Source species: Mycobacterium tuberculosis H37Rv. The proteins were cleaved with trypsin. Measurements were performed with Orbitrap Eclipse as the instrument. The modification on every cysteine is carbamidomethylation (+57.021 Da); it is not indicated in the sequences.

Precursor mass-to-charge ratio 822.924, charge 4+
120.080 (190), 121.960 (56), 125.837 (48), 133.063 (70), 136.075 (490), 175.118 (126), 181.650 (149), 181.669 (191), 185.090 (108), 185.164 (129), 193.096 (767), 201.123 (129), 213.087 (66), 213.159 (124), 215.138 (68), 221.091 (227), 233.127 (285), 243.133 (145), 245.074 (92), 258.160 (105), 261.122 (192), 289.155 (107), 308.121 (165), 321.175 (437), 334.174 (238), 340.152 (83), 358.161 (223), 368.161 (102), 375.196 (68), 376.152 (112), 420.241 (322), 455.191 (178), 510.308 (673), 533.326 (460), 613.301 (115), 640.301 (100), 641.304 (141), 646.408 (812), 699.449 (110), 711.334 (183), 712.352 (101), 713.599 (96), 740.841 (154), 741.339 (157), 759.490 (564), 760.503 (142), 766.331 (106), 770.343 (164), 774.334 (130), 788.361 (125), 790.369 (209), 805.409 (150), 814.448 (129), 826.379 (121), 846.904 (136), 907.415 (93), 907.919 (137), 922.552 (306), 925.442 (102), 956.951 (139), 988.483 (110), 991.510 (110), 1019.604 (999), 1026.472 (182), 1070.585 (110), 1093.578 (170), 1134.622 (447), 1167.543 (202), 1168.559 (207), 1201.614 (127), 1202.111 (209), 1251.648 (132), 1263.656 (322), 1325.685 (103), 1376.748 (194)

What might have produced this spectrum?
GYISGYFVTDPERQEAVLEDPYILLVSSK [0.99]

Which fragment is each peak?
y9 at 1019.604, y6 at 646.408, a2 at 193.096, y9(2+) at 510.308, y7 at 759.490, imm Y at 136.075, y5 at 533.326, y10 at 1134.622, y3 at 321.175, y4 at 420.241, y8 at 922.552, int. PY-CO at 233.127, b3 at 334.174, b2 at 221.091, int. LED at 358.161, y21(2+) isotope at 1202.111, y12 at 1376.748, int. PY at 261.122, imm F at 120.080, int. PERQEA at 711.334, int. SGYF at 455.191, y19(2+) at 1093.578, int. SGY at 308.121, b7-H2O at 770.343, int. LE at 243.133, b17(2+) at 956.951, b16(2+) isotope at 907.919, int. VL-CO at 185.164, int. IS at 201.123, y21(2+) at 1201.614, b7 at 788.361, int. VL at 213.159, int. DP-CO at 185.090, y5-H2O(2+) at 258.160, int. PERQE at 640.301, b16(2+) at 907.415, int. ED at 245.074, int. LE-CO at 215.138, int. DP at 213.087

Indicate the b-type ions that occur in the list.
b2, b3, b7, b16 and b17.

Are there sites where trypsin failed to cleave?
1, C-terminal to R13.

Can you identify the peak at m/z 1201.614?
m/z 1201.614 corresponds to y21(2+), i.e. the last 21 residues (TDPERQEAVLEDPYILLVSSK), charge 2+.